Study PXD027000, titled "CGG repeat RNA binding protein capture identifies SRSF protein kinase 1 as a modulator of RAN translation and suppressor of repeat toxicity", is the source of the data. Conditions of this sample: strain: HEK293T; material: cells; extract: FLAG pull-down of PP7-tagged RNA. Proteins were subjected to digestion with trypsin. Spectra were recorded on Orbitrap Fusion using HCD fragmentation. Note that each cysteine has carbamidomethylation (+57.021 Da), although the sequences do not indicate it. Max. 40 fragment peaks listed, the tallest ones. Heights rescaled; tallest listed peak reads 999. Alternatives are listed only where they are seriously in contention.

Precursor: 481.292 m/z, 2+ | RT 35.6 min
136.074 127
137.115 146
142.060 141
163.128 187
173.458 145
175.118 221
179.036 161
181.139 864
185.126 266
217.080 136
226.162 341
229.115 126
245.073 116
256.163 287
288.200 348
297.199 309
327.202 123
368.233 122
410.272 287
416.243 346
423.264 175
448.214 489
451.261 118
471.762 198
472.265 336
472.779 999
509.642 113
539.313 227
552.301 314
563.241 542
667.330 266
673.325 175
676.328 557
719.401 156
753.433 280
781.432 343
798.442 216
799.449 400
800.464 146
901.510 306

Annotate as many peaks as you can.
y1 = 181.139 | y3 = 423.264 | y4 = 552.301 | y5 = 667.330 | y6 = 799.449 | b3 = 410.272 | b4 = 539.313 | b6 = 781.432 | y1-H2O = 163.128 | prec-NH3^2 = 472.779

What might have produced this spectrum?
R(+6.02)K(+4.03)DEIER(+6.02)
P(correct): 99%
Other possibilities: -

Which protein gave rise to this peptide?
Arginine and glutamate-rich protein 1 (ARGLU1, Q9NWB6), residues 149 to 155.

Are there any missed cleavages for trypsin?
No missed cleavages.

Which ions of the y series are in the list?
y1, y3, y4, y5 and y6.